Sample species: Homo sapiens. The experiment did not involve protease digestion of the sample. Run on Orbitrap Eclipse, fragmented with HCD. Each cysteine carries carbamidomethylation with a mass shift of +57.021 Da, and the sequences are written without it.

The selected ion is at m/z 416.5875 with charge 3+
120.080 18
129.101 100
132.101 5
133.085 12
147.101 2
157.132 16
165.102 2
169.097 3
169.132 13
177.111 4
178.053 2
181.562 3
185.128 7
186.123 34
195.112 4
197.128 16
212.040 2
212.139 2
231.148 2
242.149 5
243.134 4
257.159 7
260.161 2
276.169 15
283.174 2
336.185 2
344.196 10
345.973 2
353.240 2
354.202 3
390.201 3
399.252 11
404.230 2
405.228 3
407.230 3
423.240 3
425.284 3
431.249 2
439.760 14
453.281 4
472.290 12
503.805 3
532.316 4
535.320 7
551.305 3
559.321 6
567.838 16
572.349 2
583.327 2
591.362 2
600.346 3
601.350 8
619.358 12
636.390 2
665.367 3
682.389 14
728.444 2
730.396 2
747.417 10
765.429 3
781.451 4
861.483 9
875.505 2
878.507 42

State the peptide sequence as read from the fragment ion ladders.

The precursor sits at m/z 416.5875 with charge 3+, so the neutral mass is 1246.741 Da.

y fragments, read from the C-terminus, starting with one water and one proton (19.018):
y1 132.101: +113.083 = L/I
y2 260.161: +128.060 = Q
y3 407.230: +147.069 = F
y4 535.320: +128.090 = K
y5 682.389: +147.069 = F
y6 781.451: +99.062 = V
y7 878.507: +97.056 = P
From the last y ion to the whole peptide (MH+): 369.24 = residues left unassigned

Here is the b series, read from the N-terminus and starting from a proton (1.007):
b2 185.128: +184.121 = a gap that may be A + L/I (this step gives no order)
b3 242.149: +57.021 = G

Joining the ladders at b 242.149 and y 878.507: 128.10 = K

The steps fix [gap 184.121]GKPVFKFQL, where a mass stands for residues that they leave open. I and L are not distinguished.

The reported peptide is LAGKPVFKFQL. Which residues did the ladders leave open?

184.121 = LA (calculated 184.121)
Peptide mass: 1246.744 Da (calculated).

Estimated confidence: almost certain, 99%
Interpreted peaks: 120.080 = immonium F, 132.101 = y1, 157.132 = a2, 177.111 = b4-NH3++, 185.128 = b2, 242.149 = b3, 243.134 = y2-NH3, 257.159 = internal AGK, 260.161 = y2, 283.174 = internal GKP, 344.196 = internal PVF, 390.201 = y3-NH3, 404.230 = internal KFQ, 407.230 = y3, 423.240 = internal FKF, 431.249 = y7-NH3++, 439.760 = y7++, 472.290 = internal KPVF, 503.805 = y8++, 532.316 = y9++, 535.320 = y4, 559.321 = y10-NH3++, 567.838 = y10++, 619.358 = internal PVFKF, 665.367 = y5-NH3, 682.389 = y5, 747.417 = internal PVFKFQ, 781.451 = y6, 861.483 = y7-NH3, 878.507 = y7